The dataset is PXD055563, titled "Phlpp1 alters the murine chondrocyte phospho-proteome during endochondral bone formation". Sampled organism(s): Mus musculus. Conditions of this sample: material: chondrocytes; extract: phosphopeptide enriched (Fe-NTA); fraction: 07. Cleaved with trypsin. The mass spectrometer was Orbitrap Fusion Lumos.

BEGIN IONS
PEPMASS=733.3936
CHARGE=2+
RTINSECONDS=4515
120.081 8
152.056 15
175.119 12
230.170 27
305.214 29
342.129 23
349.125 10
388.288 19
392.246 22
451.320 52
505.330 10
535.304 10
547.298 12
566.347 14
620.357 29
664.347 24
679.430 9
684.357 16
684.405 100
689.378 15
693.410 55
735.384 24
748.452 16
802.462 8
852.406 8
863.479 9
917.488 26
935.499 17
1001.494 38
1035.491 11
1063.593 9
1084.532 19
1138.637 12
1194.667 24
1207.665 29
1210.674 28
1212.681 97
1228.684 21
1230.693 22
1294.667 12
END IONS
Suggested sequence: (tmtpro)-SLDS(ph)LDK(tmtpro)
Chance of being right: 0.60
Not ruled out: (tmtpro)-SLDS(ph)IDK(tmtpro) 0.35
The I/L forms fit the peaks equally well.
Fragment annotation for the leading candidate: 305.214: cleaved tag, 392.246: b1, 451.320: y1, 505.330: b2, 566.347: y2, 620.357: b3, 679.430: y3, 684.405: precursor-H3PO4²⁺, 689.378: b4-H3PO4, 748.452: y4-H3PO4, 802.462: b5-H3PO4, 863.479: y5-H3PO4, 917.488: b6-H3PO4